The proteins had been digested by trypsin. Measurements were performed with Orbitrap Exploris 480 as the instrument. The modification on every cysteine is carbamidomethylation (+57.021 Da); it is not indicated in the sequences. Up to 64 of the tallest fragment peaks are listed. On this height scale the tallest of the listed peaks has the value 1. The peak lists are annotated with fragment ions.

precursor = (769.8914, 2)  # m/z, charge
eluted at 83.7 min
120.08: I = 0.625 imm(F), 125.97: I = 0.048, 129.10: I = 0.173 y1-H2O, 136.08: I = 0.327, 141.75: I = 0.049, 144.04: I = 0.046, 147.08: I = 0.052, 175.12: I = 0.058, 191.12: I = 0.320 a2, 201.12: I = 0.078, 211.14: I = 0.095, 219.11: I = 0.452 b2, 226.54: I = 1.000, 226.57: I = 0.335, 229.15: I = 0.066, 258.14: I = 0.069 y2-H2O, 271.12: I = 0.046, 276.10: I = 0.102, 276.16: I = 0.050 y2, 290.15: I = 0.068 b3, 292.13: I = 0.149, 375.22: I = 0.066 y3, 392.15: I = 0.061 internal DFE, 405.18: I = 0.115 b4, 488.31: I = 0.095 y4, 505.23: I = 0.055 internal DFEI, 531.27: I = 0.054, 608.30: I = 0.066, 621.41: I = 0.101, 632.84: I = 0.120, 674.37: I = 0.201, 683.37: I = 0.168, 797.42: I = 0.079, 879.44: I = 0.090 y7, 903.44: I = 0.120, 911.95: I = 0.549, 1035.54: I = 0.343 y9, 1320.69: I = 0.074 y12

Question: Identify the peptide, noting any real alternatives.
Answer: FAADVGVDFEIVEK
ID confidence: 99%